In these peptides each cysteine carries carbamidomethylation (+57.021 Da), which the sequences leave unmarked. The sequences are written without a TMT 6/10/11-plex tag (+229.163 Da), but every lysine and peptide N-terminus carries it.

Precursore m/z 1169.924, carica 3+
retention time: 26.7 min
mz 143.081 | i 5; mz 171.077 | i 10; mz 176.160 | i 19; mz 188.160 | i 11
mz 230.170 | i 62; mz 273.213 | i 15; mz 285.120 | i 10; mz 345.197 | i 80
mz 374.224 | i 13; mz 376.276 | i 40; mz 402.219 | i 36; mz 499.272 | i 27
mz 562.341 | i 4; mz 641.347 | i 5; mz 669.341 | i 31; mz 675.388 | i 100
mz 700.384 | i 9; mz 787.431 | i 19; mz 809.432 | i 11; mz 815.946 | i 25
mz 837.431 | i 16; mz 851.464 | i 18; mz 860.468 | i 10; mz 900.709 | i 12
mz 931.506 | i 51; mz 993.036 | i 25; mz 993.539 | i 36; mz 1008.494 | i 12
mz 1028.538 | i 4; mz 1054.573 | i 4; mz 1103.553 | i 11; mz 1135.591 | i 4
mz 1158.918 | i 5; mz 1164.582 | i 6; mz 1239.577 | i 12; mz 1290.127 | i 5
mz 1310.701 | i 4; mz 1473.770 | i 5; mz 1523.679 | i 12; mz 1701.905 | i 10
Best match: DGPP(+15.99)GPAGNSGSP(+15.99)GNP(+15.99)GIAGP(+15.99)KGDAGQP(+15.99)GEK
Reliability: 0.75
Measured neutral mass: 3506.750 Da
Matched peaks: 143.081 -> internal P(+15.99)G-CO, 171.077 -> internal P(+15.99)G, 230.170 -> intact tag, 285.120 -> internal P(+15.99)GN, 345.197 -> b1, 374.224 -> a2, 376.276 -> y1, 402.219 -> b2, 499.272 -> b3, 562.341 -> y3, 641.347 -> a5, 669.341 -> b5, 675.388 -> y4, 787.431 -> y11^2, 809.432 -> a7, 815.946 -> y12^2, 837.431 -> b7, 851.464 -> y13^2, 860.468 -> y6, 931.506 -> y7, 993.036 -> y16^2, 993.539 -> y16^2 M+1, 1008.494 -> b9, 1103.553 -> y9, 1239.577 -> b12, 1701.905 -> y13

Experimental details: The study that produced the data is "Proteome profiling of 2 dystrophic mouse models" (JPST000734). Species sampled: Mus musculus. The enzyme used for digestion was trypsin. Tandem mass spectra were obtained on Q Exactive by means of HCD fragmentation.